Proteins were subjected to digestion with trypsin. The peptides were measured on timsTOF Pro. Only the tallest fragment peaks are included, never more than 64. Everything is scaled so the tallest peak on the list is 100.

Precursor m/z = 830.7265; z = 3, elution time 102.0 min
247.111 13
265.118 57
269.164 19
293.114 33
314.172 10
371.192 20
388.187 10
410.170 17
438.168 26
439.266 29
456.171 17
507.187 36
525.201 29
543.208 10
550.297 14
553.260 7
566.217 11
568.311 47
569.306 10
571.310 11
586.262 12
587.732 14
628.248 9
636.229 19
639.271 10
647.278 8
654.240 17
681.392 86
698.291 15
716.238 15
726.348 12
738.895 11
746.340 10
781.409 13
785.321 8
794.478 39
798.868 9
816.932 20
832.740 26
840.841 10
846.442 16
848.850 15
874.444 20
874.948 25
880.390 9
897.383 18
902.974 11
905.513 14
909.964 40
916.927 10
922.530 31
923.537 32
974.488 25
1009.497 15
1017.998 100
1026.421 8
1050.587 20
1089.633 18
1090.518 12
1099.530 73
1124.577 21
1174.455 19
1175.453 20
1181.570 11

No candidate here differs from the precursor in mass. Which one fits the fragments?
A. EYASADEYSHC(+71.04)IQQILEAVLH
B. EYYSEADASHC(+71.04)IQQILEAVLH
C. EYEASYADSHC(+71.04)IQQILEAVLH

B, EYYSEADASHC(+71.04)IQQILEAVLH. Matches among the b and y ions: 11 for A, 18 for B and 12 for C.

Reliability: 0.99
Peak identities: [(1017.998, "y18++"), (681.392, "y6"), (1099.530, "y19++"), (265.118, "a2"), (568.311, "y5"), (909.964, "y16++"), (794.478, "y7"), (293.114, "b2"), (923.537, "y8 13C"), (922.530, "y8"), (525.201, "b4-H2O"), (439.266, "y4"), (438.168, "b3-H2O"), (874.948, "y15++ 13C"), (974.488, "y17++"), (816.932, "y14++"), (874.444, "y15++"), (1050.587, "y9"), (269.164, "y2"), (456.171, "b3"), (654.240, "b5-H2O"), (1009.497, "y18-NH3++"), (848.850, "b14++"), (905.513, "y8-NH3"), (550.297, "y5-H2O"), (781.409, "y13++"), (1090.518, "y19-H2O++"), (543.208, "b4"), (314.172, "int LEA")]